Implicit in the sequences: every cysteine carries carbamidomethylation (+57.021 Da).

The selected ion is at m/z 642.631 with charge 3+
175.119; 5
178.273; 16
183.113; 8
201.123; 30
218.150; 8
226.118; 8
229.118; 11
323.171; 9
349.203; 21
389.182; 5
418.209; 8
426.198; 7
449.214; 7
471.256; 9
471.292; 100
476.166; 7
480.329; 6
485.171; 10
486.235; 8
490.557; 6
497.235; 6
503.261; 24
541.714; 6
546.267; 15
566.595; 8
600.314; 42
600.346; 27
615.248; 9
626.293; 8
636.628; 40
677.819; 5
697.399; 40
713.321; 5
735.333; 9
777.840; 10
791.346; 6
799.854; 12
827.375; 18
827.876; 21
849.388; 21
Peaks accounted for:
- 175.119: y1 +R
- 600.346: y5
- 697.399: y6 +P
- 349.203: y6²⁺
- 677.819: y11²⁺
- 735.333: y12²⁺ +D
- 799.854: y13²⁺ +E
- 849.388: y14²⁺ +V
- 566.595: y14³⁺
- 229.118: b2 +EV
- 791.346: y13-NH3²⁺
- 201.123: a2
- 636.628: precursor-H2O³⁺
Top hit: EVVEDETELFPPNLTR, carrying a calcium ion in place of two protons (+37.947 Da) at an undetermined site (40%)
Observed mass: 1924.871 Da

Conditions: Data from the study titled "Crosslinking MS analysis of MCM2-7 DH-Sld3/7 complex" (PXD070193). The sample was taken from Saccharomyces cerevisiae. Sample details: run type: fraction series; material: purified MCM2-7 double hexamer-Sld3/Sld7 protein complex; treatment: BS3 crosslinking; dose: 5 mM BS3; extract: tryptic peptides, size exclusion enriched crosslinked peptides; fraction: SEC fraction 10. Peptides were generated by digestion with trypsin. For these measurements the instrument was Orbitrap Fusion Lumos.